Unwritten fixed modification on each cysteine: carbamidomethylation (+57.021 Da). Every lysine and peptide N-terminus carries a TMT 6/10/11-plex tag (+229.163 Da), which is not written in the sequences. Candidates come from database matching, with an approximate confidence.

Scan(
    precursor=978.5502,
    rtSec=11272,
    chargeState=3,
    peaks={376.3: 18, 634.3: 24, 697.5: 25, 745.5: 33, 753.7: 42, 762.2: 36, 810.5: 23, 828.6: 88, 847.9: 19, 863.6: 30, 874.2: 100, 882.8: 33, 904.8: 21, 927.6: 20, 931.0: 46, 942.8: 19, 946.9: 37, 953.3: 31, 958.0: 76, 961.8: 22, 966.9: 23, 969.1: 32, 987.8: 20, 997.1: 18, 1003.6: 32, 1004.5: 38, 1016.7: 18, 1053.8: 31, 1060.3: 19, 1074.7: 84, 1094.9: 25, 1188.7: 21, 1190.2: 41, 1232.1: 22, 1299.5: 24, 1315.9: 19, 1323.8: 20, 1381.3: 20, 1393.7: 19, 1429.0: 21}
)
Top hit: VLSWIPSNNHQLQLAGALAIANFAR
Conf.: highly likely, 90%
Modified residues: only the fixed ones
Chemical formula: C131[13C]4H214N37[15N]O35
Calculated mass: 2932.6238 Da
Matched intensity: 47%
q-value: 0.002
From protein: Rap1 GTPase-GDP dissociation stimulator 1 (RAP1GDS1, P52306)
Location: 321-345
Species: Homo sapiens
Labelled peaks:
376.3 y3-NH3
697.5 b4-H2O
753.7 b11 2+
828.6 b5
847.9 y16 2+
874.2 b13 2+
904.8 y17 2+
931.0 b14 2+
946.9 y9
961.8 y18 2+
1003.6 y10
1053.8 y20 2+
1074.7 y11
1315.9 y13
1429.0 y14

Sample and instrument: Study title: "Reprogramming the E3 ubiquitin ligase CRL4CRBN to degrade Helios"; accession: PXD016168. Sample origin: Homo sapiens. Sample conditions: run type: fraction series; strain: Jurkat; material: cells; health: T-cell acute lymphoblastic leukemia cell line; time: 4 hours; tmt channels: vehicle (DMSO) x3, ALV1 1 µM, ALV2 1 µM; fraction: 10. Peptides were generated by digestion with trypsin. Fragmentation was carried out by CID, with Orbitrap Fusion Lumos as the instrument. Fragment tolerance: 0.5 m/z.